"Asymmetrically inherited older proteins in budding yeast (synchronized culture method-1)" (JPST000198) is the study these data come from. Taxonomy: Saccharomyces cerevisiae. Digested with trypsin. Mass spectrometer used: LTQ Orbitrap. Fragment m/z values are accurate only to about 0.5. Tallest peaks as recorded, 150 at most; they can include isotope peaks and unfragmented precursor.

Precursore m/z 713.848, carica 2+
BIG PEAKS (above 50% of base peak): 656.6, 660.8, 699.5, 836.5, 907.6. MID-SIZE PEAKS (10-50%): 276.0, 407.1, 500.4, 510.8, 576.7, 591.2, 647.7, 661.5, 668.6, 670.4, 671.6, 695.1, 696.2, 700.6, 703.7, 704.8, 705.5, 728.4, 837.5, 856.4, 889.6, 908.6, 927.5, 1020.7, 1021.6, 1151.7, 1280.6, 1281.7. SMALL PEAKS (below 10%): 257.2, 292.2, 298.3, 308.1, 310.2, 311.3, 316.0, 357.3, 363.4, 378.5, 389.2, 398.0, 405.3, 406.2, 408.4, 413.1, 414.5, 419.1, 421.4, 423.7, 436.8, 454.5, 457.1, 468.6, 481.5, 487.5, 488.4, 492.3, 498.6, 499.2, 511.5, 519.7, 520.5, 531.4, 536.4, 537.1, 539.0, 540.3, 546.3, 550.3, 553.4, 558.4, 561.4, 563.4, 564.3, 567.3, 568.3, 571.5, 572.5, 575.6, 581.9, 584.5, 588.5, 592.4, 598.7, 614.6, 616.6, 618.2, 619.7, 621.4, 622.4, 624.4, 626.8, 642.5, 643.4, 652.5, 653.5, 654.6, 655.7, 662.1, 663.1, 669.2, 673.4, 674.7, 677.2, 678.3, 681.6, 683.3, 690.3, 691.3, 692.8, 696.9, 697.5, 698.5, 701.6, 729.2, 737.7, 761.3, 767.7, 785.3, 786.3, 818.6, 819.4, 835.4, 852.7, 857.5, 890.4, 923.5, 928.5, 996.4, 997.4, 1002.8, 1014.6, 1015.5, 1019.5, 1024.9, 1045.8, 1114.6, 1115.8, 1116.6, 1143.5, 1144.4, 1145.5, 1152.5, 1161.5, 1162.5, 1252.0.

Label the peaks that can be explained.
y4: 500.4
y5 +A: 571.5
y6 +A: 642.5
y7 +G: 699.5
y8 +H: 836.5
y9 +A: 907.6
y10 +I: 1020.7
y10++: 510.8
y11 +M: 1151.7
y11++: 576.7
y12++ +C(+57.02): 656.6
b2 +DC(+57.02): 276.0
b3 +M: 407.1
b5 +IA: 591.2
b6 +H: 728.4
b7 +G: 785.3
b8 +A: 856.4
b9 +A: 927.5
b10 +S: 1014.6
b11 +F: 1161.5
y6-H2O: 624.4
y8-H2O: 818.6
y9-H2O: 889.6
b10-H2O: 996.4
b11-H2O: 1143.5
a4: 492.3
a5: 563.4
prec-H2O++: 704.8
b5 isotope: 592.4
y6 isotope: 643.4
y7 isotope: 700.6
b6 isotope: 729.2
b7 isotope: 786.3
y8 isotope: 837.5
b8 isotope: 857.5
y9-H2O isotope: 890.4
y9 isotope: 908.6
b9 isotope: 928.5
b10-H2O isotope: 997.4
b10 isotope: 1015.5
y10 isotope: 1021.6
y11 isotope: 1152.5
b11 isotope: 1162.5

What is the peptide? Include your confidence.
DC(+57.02)MIAHGAASFLK(+6.02)
Confidence in the match: 99%